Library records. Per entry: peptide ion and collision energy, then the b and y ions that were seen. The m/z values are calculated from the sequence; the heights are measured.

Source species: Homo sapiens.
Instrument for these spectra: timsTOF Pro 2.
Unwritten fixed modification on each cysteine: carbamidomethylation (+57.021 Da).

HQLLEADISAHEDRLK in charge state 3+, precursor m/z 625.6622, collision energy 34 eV
266.125	100	b2+
379.209	61	b3+
416.298	32	y3+
434.735	26	y7++
531.325	56	y4+
534.793	68	y9++
608.309	93	b11++
621.336	45	b5+
627.826	73	y11++
660.367	63	y5+
692.347	63	y12++
692.373	38	b6+
730.344	35	b13++
748.889	55	y13++
797.426	47	y6+
805.431	72	y14++
807.400	69	b7+
808.395	70	b14++
868.464	59	y7+
869.460	78	y15++
920.484	31	b8+
955.496	18	y8+
1007.516	54	b9+
1068.580	28	y9+
1078.553	31	b10+
1254.644	46	y11+

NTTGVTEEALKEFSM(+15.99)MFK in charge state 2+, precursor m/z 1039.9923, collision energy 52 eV
294.181	100	y2+
425.222	61	y3+
806.358	76	y6+
832.368	56	b8+
903.405	64	b9+
935.400	76	y7+
1016.490	55	b10+
1063.495	19	y8+
1247.616	45	y10+
1273.627	7	b12+

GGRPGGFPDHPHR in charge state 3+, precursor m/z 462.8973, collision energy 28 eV
271.151	42	b3+
312.178	47	y2+
379.688	69	y6++
409.231	100	y3+
453.222	25	y7++
481.733	33	y8++
482.247	50	b6+
489.731	47	b10++
546.290	22	y4+
558.770	24	y10++
606.786	48	b12++
629.315	31	b7+
661.316	39	y5+
758.369	26	y6+
841.395	40	b9+
978.454	25	b10+

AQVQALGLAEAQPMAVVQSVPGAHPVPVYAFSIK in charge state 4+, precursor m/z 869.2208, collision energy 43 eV
427.230	44	b4+
498.267	8	b5+
565.334	50	y5+
611.351	30	b6+
629.353	52	y11++
668.373	53	b7+
693.382	61	y13++
781.457	45	b8+
827.466	31	y7+
834.959	73	y16++
852.494	40	b9+
898.988	98	y17++
924.519	38	y8+
948.523	100	y18++
981.536	33	b10+
998.057	39	y19++
1052.573	23	b11+
1099.096	67	y21++
1120.640	25	y10+
1147.622	63	y22++
1180.632	30	b12+
1482.810	43	y14+

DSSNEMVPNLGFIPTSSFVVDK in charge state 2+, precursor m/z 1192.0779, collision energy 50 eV
361.208	63	y3+
533.184	100	b5+
607.345	30	y5+
664.224	14	b6+
763.293	71	b7+
974.388	73	b9+
979.509	31	y9+
1087.472	38	b10+
1144.494	6	b11+
1291.562	5	b12+
1296.683	29	y12+
1404.646	32	b13+
1620.863	26	y15+

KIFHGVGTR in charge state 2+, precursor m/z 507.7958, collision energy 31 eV
489.278	84	y5+
626.337	99	y6+
682.404	76	b6+
773.405	84	y7+
886.489	100	y8+